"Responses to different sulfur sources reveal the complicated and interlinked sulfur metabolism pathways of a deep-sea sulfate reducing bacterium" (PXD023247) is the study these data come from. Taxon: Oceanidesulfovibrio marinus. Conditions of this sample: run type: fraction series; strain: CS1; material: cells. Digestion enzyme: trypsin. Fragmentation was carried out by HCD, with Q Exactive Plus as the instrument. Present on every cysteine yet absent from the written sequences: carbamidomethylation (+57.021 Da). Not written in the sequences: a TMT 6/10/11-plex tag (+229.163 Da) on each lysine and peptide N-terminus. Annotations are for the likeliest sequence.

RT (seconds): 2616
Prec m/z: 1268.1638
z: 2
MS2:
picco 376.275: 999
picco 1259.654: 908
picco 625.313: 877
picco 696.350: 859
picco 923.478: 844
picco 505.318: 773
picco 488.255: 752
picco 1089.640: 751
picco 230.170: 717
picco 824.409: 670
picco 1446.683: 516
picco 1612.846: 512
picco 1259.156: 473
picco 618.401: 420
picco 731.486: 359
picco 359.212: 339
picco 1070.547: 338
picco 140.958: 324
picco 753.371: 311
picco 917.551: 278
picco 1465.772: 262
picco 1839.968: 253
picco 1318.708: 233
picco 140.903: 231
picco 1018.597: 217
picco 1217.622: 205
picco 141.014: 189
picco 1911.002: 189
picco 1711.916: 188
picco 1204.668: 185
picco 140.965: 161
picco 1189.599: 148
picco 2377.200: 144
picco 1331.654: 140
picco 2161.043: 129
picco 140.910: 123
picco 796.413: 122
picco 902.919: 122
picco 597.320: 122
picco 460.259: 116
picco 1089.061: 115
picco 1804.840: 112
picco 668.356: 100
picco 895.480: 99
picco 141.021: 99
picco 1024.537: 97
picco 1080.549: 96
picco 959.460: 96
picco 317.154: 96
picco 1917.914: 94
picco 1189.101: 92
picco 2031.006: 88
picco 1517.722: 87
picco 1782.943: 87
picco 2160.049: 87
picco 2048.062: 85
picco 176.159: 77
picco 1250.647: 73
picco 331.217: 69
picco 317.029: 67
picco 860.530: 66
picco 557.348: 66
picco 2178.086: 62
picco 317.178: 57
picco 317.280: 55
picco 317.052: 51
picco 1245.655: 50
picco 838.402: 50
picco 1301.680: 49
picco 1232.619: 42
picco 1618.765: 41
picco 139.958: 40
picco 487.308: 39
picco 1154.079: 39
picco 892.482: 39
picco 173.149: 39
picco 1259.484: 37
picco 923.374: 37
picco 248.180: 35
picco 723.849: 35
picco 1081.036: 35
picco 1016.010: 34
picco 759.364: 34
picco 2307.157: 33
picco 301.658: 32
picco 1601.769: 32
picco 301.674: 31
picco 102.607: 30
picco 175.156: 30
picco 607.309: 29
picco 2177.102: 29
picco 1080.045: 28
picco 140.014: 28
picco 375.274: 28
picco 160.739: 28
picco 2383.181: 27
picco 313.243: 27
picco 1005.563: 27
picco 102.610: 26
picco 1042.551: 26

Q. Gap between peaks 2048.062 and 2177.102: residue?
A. gap=129.040; residue=glutamate (E); residue mass=129.043

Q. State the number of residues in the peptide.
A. 19 residues long.

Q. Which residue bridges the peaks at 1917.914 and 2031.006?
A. Difference 113.092, in line with leucine or isoleucine (L/I) (residue mass 113.084).

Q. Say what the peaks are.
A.
| m/z | ion |
|---|---|
| 376.275 | y1 |
| 505.318 | y2 |
| 618.401 | y3 |
| 731.486 | y4 |
| 860.530 | y5 |
| 917.551 | y6 |
| 1018.597 | y7 |
| 1089.640 | y8 |
| 1204.668 | y9 |
| 1318.708 | y10 |
| 1465.772 | y11 |
| 1612.846 | y12 |
| 1711.916 | y13 |
| 1782.943 | y14 |
| 1839.968 | y15 |
| 1911.002 | y16 |
| 2048.062 | y17 |
| 1024.537 | y17++ |
| 2177.102 | y18 |
| 1089.061 | y18++ |
| 359.212 | b1 |
| 488.255 | b2 |
| 625.313 | b3 |
| 696.350 | b4 |
| 753.371 | b5 |
| 824.409 | b6 |
| 923.478 | b7 |
| 1070.547 | b8 |
| 1217.622 | b9 |
| 1331.654 | b10 |
| 1446.683 | b11 |
| 723.849 | b11++ |
| 1517.722 | b12 |
| 759.364 | b12++ |
| 1618.765 | b13 |
| 838.402 | b14++ |
| 1804.840 | b15 |
| 902.919 | b15++ |
| 1917.914 | b16 |
| 959.460 | b16++ |
| 2031.006 | b17 |
| 1016.010 | b17++ |
| 2160.049 | b18 |
| 487.308 | y2-H2O |
| 1301.680 | y10-NH3 |
| 1080.045 | y18-H2O++ |
| 1080.549 | y18-NH3++ |
| 607.309 | b3-H2O |
| 331.217 | a1 |
| 460.259 | a2 |
| 597.320 | a3 |
| 668.356 | a4 |
| 796.413 | a6 |
| 895.480 | a7 |
| 1042.551 | a8 |
| 1259.156 | prec-H2O++ |
| 1259.654 | prec-NH3++ |
| 230.170 | cleaved tag |
| 2161.043 | b18 iso1 |

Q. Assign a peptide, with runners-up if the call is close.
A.
1. EEHAGAVFFNDATGELIEK | confident, 99%

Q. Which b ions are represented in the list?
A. b1, b2, b3, b4, b5, b6, b7, b8, b9, b10, b11, b12, b13, b14, b15, b16, b17 and b18.

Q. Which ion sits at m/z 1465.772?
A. m/z 1465.772 corresponds to y11, i.e. the last 11 residues (FNDATGELIEK), charge 1+.